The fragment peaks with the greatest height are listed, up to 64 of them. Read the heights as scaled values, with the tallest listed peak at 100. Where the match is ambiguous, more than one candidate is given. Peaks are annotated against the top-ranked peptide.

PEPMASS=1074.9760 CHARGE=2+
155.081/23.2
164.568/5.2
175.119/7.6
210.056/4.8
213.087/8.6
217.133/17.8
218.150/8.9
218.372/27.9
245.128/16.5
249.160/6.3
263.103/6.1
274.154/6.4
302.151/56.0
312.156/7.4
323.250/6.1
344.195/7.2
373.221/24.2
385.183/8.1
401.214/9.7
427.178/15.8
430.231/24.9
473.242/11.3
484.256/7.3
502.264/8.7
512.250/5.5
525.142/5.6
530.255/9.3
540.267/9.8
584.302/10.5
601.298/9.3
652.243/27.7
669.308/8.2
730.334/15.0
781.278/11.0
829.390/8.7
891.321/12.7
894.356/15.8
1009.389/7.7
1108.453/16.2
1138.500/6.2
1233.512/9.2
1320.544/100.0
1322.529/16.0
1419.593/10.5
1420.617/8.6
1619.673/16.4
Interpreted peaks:
- 218.150: y2
- 430.231: y4
- 652.243: y5
- 781.278: y6
- 894.356: y7
- 1009.389: y8
- 1108.453: y9
- 1320.544: y11
- 1419.593: y12
- 1619.673: y14
- 155.081: b2
- 302.151: b3
- 401.214: b4
- 530.255: b5
- 601.298: b6
- 730.334: b7
- 829.390: b8
- 512.250: b5-H2O
- 274.154: a3
- 373.221: a4
- 502.264: a5
- 213.087: internal-PD
- 217.133: internal-PF-CO
- 245.128: internal-PF
- 344.195: internal-PFV
- 427.178: internal-PDVD
- 669.308: internal-PDVDLE
First choice: GPFVEAEVPDVDLEC[Cysteinyl]PDAK 90%
PTMs: cysteinylation on C15; Molecular formula: C92H141N21O34S2; Calculated monoisotopic mass: 2147.9391 Da; Explained intensity: 73%; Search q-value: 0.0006; Protein match: Neuroblast differentiation-associated protein AHNAK (AHNAK, Q09666); Residues: 1819-1837; Measured neutral mass: 2147.937 Da; Order not fixed by the main ion series: G1-P2, P9-D10, P16-D17, A18-K19

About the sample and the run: Sample source (organism): Homo sapiens. Recorded for this sample: material: cells; extract: streptavidin pull-down of biotinylated proteins. The protein sample was treated with trypsin for digestion. These spectra were measured on Q Exactive HF. Note that fragments of known charge are reported as if singly charged.